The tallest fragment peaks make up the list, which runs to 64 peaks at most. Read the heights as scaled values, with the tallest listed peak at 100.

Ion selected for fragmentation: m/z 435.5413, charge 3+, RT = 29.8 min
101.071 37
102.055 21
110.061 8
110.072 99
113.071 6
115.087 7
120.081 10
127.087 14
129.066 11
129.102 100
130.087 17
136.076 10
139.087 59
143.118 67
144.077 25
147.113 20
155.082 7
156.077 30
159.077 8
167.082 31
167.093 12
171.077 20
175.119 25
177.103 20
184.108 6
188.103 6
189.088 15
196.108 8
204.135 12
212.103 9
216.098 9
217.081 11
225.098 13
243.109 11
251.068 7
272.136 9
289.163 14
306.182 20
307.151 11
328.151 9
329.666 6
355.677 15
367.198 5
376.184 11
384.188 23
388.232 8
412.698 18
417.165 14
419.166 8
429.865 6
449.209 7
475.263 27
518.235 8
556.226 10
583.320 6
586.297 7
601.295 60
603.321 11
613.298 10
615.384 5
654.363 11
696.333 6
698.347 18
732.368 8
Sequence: [Delta:H(2)C(2)]-QGSHHEQSVNR (80%)
Fragment assignments: 110.07: imm(H), 101.07: imm(Q), 475.26: y4, 175.12: y1, 102.06: imm(E), 127.09: a1, 289.16: y2, 603.32: y5, 556.23: b5-NH3, 212.10: b2, 272.14: y2-NH3, 732.37: y6, 419.17: b4-NH3, 388.23: y3, 586.30: y5-NH3, 155.08: b1, 429.87: parent-NH3+++, 184.11: a2

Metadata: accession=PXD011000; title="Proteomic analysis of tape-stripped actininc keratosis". The sample was obtained from Homo sapiens. Conditions of this sample: material: skin stratum corneum (tape strip); clinical group: normal skin. The digesting enzyme was trypsin. Data were collected with HCD fragmentation on Q Exactive.